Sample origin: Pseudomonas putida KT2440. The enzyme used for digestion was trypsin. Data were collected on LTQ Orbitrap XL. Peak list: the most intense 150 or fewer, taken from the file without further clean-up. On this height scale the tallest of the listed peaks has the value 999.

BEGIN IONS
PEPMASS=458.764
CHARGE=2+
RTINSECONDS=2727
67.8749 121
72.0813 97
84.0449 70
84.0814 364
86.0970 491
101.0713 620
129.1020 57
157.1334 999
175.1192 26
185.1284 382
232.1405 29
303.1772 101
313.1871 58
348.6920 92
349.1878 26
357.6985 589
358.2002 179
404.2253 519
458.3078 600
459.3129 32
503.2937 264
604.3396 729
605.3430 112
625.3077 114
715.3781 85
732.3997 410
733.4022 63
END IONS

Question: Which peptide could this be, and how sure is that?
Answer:
  ALQTVTAGR (prob. 99%)

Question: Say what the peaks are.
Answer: 72.0813 is imm V, 84.0449 is imm Q-NH3, 86.0970 is imm L/I, 101.0713 is imm Q, 157.1334 is a2, 175.1192 is y1, 185.1284 is b2, 232.1405 is y2, 303.1772 is y3, 313.1871 is b3, 357.6985 is y7-H2O++, 358.2002 is y7-H2O++ isotope, 404.2253 is y4, 503.2937 is y5, 604.3396 is y6, 605.3430 is y6 isotope, 715.3781 is y7-NH3, 732.3997 is y7, 733.4022 is y7 isotope

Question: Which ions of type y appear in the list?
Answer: y1, y2, y3, y4, y5, y6 and y7.

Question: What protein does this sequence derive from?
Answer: Phospho-2-dehydro-3-deoxyheptonate aldolase (aroF-I, Q88KG6), residues 45 to 53.

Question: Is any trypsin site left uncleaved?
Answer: None present.